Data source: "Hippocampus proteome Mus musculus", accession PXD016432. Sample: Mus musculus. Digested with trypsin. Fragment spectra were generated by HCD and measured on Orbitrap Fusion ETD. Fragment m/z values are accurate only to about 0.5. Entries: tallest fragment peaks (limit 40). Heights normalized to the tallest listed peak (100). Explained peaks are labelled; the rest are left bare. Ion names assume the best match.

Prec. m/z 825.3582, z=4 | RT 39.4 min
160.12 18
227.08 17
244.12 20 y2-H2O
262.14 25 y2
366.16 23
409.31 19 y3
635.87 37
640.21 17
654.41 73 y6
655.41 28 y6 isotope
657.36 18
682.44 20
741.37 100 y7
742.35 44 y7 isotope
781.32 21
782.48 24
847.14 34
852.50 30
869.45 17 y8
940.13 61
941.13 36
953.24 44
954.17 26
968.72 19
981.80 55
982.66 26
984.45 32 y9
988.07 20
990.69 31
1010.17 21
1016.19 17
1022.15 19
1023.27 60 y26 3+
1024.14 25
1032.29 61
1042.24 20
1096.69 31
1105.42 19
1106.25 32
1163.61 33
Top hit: MTVAHM[Carbamidomethyl]WFDNQIHEADTTEDQSGTSFDK (10%); else MTVAH[Carbamidomethyl]MWFDNQIHEADTTEDQSGTSFDK (5%); else M[Carbamidomethyl]TVAHMWFDNQIHEADTTEDQSGTSFDK (5%); else [Carbamidomethyl]-MTVAHMWFDNQIHEADTTEDQSGTSFDK (5%)
Neutral mass: 3297.404 Da